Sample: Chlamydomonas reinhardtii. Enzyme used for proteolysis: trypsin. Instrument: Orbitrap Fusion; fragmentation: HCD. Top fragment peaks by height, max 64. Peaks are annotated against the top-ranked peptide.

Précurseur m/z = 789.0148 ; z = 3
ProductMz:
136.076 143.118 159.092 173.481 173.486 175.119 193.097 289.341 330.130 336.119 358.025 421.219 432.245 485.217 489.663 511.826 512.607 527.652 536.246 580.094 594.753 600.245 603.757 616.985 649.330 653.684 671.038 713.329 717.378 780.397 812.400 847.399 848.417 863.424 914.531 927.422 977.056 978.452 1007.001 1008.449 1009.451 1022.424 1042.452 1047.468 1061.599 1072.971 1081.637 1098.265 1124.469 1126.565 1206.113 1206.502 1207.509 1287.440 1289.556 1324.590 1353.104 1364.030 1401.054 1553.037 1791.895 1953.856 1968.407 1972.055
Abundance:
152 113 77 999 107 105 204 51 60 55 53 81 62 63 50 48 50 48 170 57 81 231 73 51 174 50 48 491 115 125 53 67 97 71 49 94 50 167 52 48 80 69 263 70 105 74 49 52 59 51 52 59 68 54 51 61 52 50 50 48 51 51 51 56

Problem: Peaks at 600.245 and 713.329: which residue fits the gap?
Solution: The separation is 113.084, consistent with leucine or isoleucine (L/I) at residue mass 113.084.

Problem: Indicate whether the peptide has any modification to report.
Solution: Yes, list oxidation on M18.

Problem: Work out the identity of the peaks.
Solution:
175.119,y_1 +R
485.217,y_3 +M[+15.9949]Y
600.245,y_4 +D
713.329,y_5 +L
812.400,y_6 +V
927.422,y_7 +D
1042.452,y_8 +D
1072.971,y_18++
336.119,b_3 +GYD
1022.424,b_9
421.219,y_3-CH4SO
536.246,y_4-CH4SO
649.330,y_5-CH4SO
863.424,y_7-CH4SO
978.452,y_8-CH4SO
1206.502,b_11-H2O
603.757,b_11-H2O++
193.097,a_2
330.130,VDD internal
136.076,Imm-Y
1207.509,b_11-H2O 13C

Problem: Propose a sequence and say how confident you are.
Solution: GYDATTHFETTVDDVLDM[+15.9949]YR
Probability: 99%

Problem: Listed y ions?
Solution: y1, y3, y4, y5, y6, y7, y8 and y18.

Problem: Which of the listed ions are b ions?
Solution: b3 and b9.